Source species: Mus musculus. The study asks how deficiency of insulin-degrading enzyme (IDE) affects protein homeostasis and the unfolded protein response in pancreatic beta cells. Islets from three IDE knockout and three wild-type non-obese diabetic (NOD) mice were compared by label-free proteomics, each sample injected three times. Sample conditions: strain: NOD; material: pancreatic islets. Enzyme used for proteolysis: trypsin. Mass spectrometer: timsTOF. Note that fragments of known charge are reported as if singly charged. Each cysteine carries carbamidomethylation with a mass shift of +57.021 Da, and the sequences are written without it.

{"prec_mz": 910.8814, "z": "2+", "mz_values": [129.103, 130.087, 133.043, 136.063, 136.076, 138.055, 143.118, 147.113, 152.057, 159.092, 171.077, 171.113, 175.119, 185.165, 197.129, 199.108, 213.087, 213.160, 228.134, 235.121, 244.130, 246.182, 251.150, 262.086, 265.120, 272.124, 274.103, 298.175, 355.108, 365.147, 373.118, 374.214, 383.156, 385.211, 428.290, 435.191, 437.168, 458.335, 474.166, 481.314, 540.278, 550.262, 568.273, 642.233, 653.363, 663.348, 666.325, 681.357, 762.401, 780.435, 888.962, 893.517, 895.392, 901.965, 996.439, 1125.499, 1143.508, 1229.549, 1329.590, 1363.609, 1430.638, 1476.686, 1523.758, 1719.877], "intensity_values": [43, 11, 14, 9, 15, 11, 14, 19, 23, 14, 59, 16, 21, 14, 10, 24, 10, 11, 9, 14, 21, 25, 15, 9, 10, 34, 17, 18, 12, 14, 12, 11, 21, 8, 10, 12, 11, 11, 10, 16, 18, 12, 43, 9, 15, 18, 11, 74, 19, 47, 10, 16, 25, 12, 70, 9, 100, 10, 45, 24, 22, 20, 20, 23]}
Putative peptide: ETCTWFTDNYEQAR
Probability correct: 99%
PTMs: only the fixed ones | Theoretical neutral mass: 1819.7472 Da | Bonds covered: 8 of 13 | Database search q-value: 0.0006 | Protein match: GDP-L-fucose synthase (Gfus, P23591)
Peaks accounted for:
- 133.043: imm(C(cam))
- 136.076: imm(Y)
- 159.092: imm(W)
- 175.119: y1
- 213.087: b2-H2O
- 373.118: b3-H2O
- 374.214: y3
- 474.166: b4-H2O
- 666.325: y5
- 895.392: y7
- 996.439: y8
- 1125.499: y9-H2O
- 1143.508: y9
- 1329.590: y10
- 1430.638: y11